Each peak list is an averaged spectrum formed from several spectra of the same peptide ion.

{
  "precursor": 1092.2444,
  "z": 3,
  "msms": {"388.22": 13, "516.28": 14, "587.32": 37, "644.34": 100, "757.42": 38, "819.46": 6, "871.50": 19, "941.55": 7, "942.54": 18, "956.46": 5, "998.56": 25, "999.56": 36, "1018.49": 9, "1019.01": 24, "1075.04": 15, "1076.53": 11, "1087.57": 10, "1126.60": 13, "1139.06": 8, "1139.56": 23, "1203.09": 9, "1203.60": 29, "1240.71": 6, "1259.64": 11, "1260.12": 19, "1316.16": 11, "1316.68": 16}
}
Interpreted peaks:
  644.34 y6
  757.42 y7
  587.32 y5
  998.56 y10
  1260.12 b23(2+) iso1
  1316.68 b24(2+) iso1
  1075.04 b19(2+)
  516.28 y4
  1126.60 y11
  388.22 y3
  1316.16 b24(2+)
  1259.64 b23(2+)
  1203.09 b22(2+)
  1018.49 b18(2+)
  1139.06 b20(2+)
  941.55 y9
Candidate: C(cam)GFVQFVTRPSAEQALLMLQGALIGAQNVR (high)
Calculated mass: 3273.7115 Da
Matched intensity: 65%
Cleavages seen: 10 of 29
Order not shown by the fragments: C1-M18, N28-R30

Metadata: organism=Zea mays. Frag. method: CID.